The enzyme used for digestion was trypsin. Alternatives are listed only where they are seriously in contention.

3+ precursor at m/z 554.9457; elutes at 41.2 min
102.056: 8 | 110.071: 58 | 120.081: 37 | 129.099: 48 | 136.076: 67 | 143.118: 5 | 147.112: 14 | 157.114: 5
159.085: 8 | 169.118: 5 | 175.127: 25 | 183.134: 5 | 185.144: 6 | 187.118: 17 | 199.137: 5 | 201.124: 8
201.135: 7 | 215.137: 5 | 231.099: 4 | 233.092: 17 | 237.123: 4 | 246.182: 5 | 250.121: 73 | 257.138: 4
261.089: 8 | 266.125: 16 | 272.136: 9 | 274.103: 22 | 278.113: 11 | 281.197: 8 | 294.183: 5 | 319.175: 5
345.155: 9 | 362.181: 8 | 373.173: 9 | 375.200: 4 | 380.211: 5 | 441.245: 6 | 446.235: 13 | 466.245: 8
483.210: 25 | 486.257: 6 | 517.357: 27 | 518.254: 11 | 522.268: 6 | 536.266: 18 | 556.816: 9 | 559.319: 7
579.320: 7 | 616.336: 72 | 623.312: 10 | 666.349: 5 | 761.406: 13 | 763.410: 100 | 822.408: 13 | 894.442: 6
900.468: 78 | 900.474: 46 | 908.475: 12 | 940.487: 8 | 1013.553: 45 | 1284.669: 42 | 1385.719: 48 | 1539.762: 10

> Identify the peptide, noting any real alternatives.
NYTGDVLHFGLAAER (confident, 99%)

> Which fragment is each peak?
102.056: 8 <imm(E)> | 110.071: 58 <imm(H)> | 120.081: 37 <imm(F)> | 129.099: 48 <?> | 136.076: 67 <imm(Y)> | 143.118: 5 <?> | 147.112: 14 <?> | 157.114: 5 <?>
159.085: 8 <?> | 169.118: 5 <?> | 175.127: 25 <?> | 183.134: 5 <?> | 185.144: 6 <?> | 187.118: 17 <?> | 199.137: 5 <?> | 201.124: 8 <?>
201.135: 7 <?> | 215.137: 5 <?> | 231.099: 4 <?> | 233.092: 17 <?> | 237.123: 4 <?> | 246.182: 5 <?> | 250.121: 73 <a2> | 257.138: 4 <?>
261.089: 8 <b2-NH3> | 266.125: 16 <?> | 272.136: 9 <?> | 274.103: 22 <int(TGD)> | 278.113: 11 <b2> | 281.197: 8 <?> | 294.183: 5 <?> | 319.175: 5 <?>
345.155: 9 <?> | 362.181: 8 <?> | 373.173: 9 <int(TGDV)> | 375.200: 4 <y3> | 380.211: 5 <?> | 441.245: 6 <?> | 446.235: 13 <y4> | 466.245: 8 <?>
483.210: 25 <?> | 486.257: 6 <?> | 517.357: 27 <?> | 518.254: 11 <?> | 522.268: 6 <?> | 536.266: 18 <?> | 556.816: 9 <y10^2> | 559.319: 7 <y5>
579.320: 7 <?> | 616.336: 72 <y6> | 623.312: 10 <?> | 666.349: 5 <?> | 761.406: 13 <?> | 763.410: 100 <y7> | 822.408: 13 <?> | 894.442: 6 <?>
900.468: 78 <y8> | 900.474: 46 <?> | 908.475: 12 <?> | 940.487: 8 <?> | 1013.553: 45 <y9> | 1284.669: 42 <y12> | 1385.719: 48 <y13> | 1539.762: 10 <?>

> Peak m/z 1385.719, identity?
Peak m/z 1385.719 -> y13: the last 13 residues (TGDVLHFGLAAER), charge 1+.

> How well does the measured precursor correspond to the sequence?
Theoretical m/z 554.9460; mass error -0.5 ppm.